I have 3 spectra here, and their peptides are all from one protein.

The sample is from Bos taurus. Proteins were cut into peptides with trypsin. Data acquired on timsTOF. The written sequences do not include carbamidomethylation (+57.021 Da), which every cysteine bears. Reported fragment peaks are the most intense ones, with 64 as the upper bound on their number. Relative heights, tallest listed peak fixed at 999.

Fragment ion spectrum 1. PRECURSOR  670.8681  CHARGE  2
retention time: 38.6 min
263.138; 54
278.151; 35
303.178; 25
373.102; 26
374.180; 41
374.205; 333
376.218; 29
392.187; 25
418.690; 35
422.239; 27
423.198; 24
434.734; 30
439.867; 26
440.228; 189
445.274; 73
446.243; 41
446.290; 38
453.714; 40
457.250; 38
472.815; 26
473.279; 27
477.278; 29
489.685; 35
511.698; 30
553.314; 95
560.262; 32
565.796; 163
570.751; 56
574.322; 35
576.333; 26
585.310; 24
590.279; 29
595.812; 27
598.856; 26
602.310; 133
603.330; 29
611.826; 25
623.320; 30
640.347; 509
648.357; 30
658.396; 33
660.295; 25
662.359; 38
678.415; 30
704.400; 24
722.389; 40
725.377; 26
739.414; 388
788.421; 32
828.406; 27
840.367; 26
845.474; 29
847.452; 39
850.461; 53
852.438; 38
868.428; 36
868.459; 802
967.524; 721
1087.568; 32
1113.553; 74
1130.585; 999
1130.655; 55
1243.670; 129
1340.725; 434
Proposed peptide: PIYVEVSIHQR 99%
Matched peaks:
m/z 263.138: int. YV
m/z 303.178: y2
m/z 374.205: b3
m/z 376.218: int. IYV
m/z 434.734: y7^2
m/z 440.228: y3
m/z 445.274: a4
m/z 473.279: b4
m/z 553.314: y4
m/z 565.796: y9^2
m/z 574.322: a5
m/z 602.310: b5
m/z 623.320: y5-NH3
m/z 640.347: y5
m/z 662.359: precursor-NH3^2
m/z 722.389: y6-NH3
m/z 739.414: y6
m/z 788.421: b7
m/z 868.459: y7
m/z 967.524: y8
m/z 1113.553: y9-NH3
m/z 1130.585: y9
m/z 1243.670: y10
m/z 1340.725: precursor

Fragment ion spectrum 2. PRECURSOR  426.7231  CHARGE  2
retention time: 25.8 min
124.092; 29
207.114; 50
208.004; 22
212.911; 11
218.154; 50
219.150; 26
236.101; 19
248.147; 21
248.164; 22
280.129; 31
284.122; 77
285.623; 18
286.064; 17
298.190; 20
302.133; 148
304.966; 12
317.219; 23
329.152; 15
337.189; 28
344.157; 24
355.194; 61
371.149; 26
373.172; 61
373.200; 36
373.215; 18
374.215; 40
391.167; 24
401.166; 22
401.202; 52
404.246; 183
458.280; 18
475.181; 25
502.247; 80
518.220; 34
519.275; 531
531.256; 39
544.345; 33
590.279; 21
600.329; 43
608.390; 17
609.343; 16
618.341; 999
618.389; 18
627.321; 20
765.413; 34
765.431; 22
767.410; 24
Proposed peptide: SFVDSVAK 99%
Matched peaks:
m/z 207.114: a2
m/z 218.154: y2
m/z 284.122: int. VDS-H2O
m/z 302.133: int. VDS
m/z 317.219: y3
m/z 373.172: int. DSVA
m/z 401.202: int. VDSV
m/z 404.246: y4
m/z 502.247: y5-NH3
m/z 518.220: b5-H2O
m/z 519.275: y5
m/z 600.329: y6-H2O
m/z 618.341: y6
m/z 765.413: y7

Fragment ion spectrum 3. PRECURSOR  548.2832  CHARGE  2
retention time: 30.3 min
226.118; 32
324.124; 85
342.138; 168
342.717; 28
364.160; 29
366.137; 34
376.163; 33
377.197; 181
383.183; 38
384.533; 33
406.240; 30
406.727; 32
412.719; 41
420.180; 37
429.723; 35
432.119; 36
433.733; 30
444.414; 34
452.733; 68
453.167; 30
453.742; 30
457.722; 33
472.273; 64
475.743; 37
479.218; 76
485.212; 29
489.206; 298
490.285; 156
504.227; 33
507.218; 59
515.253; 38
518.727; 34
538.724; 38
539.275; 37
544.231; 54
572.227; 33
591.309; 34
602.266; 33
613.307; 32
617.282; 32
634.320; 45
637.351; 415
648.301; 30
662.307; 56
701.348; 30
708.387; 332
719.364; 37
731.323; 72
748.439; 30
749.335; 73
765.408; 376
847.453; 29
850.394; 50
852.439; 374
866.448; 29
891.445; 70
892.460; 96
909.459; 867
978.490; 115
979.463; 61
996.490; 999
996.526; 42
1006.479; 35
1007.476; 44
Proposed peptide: VSGSGAFIETK 99%
Matched peaks:
m/z 226.118: b3-H2O
m/z 377.197: y3
m/z 472.273: y4-H2O
m/z 490.285: y4
m/z 539.275: precursor-H2O^2
m/z 637.351: y5
m/z 708.387: y6
m/z 719.364: b8
m/z 765.408: y7
m/z 852.439: y8
m/z 891.445: y9-H2O
m/z 909.459: y9
m/z 978.490: y10-H2O
m/z 979.463: y10-NH3
m/z 996.490: y10

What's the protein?
Zona pellucida sperm-binding protein 4 (ZP4, Q9BH11).

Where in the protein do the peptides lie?
VSGSGAFIETK (116-126), PIYVEVSIHQR (345-355), SFVDSVAK (423-430).

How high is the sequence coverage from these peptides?
Residue count: 30 covered of 534 total (6%).